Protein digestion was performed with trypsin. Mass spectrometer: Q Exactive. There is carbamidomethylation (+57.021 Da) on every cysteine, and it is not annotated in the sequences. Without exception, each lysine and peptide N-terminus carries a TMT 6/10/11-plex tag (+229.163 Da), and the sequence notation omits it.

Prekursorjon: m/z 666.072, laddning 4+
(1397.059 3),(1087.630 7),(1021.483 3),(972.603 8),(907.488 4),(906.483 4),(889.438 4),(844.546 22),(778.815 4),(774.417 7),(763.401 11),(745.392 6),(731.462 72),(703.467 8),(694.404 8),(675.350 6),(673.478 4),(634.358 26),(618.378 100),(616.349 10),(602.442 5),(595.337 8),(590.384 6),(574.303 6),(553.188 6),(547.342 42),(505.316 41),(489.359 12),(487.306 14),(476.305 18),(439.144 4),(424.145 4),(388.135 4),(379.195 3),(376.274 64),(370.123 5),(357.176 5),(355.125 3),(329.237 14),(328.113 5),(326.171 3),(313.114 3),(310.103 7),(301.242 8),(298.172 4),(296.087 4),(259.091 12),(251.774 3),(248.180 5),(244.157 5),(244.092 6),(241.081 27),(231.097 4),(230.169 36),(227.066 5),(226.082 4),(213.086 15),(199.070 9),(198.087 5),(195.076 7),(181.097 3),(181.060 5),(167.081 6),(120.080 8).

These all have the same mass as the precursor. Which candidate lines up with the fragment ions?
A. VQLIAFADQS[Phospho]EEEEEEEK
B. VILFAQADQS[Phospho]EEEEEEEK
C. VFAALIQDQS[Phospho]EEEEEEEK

C fits best. The counts of b and y ions that match are 8 for A, 8 for B and 13 for C.

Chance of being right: 0.99
Peak annotations:
376.274 → y1
505.316 → y2
634.358 → y3
763.401 → y4
1021.483 → y6
329.237 → b1
476.305 → b2
547.342 → b3
618.378 → b4
731.462 → b5
844.546 → b6
972.603 → b7
1087.630 → b8
487.306 → y2-18
244.157 → y2-18^2+
616.349 → y3-18
745.392 → y4-18
778.815 → y10-18^2+
301.242 → a1
590.384 → a4
703.467 → a5
231.097 → internal-EE-28
241.081 → internal-EE-18
244.092 → internal-QD
259.091 → internal-EE
357.176 → internal-IQD
370.123 → internal-EEE-18
388.135 → internal-EEE
120.080 → imm(F)
230.169 → intact tag